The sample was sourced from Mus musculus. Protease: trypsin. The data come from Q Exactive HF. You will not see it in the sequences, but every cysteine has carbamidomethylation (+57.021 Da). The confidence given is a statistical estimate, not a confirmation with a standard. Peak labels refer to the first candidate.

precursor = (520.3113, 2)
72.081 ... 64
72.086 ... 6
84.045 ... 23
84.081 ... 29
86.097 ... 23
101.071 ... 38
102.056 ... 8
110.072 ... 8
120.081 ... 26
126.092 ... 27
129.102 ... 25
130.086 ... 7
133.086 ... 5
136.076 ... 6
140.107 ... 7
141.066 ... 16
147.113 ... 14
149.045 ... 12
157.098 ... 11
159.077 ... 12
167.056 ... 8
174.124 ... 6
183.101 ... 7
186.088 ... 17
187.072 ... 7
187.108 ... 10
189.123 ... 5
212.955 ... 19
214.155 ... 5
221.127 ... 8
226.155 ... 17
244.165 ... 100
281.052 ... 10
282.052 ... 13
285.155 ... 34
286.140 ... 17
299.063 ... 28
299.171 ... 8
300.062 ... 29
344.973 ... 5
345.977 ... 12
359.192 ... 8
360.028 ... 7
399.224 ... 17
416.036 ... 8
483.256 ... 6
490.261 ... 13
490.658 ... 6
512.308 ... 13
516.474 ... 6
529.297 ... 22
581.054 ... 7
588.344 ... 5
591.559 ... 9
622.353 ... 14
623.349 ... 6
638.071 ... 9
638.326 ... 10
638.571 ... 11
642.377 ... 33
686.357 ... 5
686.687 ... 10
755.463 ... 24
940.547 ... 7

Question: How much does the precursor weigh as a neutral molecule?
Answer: Multiplying (m/z − 1.00728) by 2 gives a neutral mass of 1038.608 Da.

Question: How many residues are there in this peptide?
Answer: 9 amino acid residues.

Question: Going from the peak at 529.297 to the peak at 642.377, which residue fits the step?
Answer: It works out to 113.080, which fits leucine or isoleucine (L/I) (residue mass 113.084).

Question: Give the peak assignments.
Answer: 147.113 y1 | 244.165 y2 | 359.192 y3 | 529.297 y4 | 642.377 y5 | 755.463 y6 | 940.547 y8 | 157.098 b2 | 285.155 b3 | 130.086 y1-17 | 226.155 y2-18 | 129.102 a2 | 299.171 int. GQL | 399.224 int. LK[+42.0106]D | 512.308 int. LLK[+42.0106]D | 72.081 imm V | 84.045 imm Q-17 | 84.081 imm K-17 | 86.097 imm L/I | 101.071 imm Q | 126.092 imm K(ac)-17

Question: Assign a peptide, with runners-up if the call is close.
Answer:
1. VGQLLK[+42.0106]DPK - 99%